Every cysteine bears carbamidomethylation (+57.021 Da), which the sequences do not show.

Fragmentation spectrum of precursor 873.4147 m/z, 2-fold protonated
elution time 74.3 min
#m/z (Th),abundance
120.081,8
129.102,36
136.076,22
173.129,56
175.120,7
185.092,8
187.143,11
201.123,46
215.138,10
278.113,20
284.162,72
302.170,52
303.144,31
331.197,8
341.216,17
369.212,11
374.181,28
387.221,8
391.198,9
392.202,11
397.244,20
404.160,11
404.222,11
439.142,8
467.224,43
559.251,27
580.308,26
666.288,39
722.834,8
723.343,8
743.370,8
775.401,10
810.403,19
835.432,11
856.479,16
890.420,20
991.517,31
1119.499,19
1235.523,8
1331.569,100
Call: TVTLPDNDDELEGTAR
Chance of being right: 0.99
Other contenders: none in contention
Mods: none; Molecular formula: C71H116N20O31; Mass error: +1.9 ppm; Matched intensity: 53%; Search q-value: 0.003; Neutral mass: 1744.815 Da; Stretches of unproven order: T1-V2, P5-D6, N7-D8, E10-E12, G13-A15
Identified fragments: 173.129 (a2) | 175.120 (y1) | 187.143 (int. TL-CO) | 201.123 (b2) | 215.138 (int. TL) | 284.162 (b3-H2O) | 302.170 (b3) | 397.244 (b4-H2O) | 404.222 (y4) | 666.288 (y12 2+) | 722.834 (y13 2+) | 775.401 (y7) | 890.420 (y8) | 1119.499 (y10) | 1331.569 (y12)

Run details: The origin of the sample is Nematostella vectensis. The digest was prepared with trypsin. Acquisition details: instrument Q Exactive, fragmentation HCD.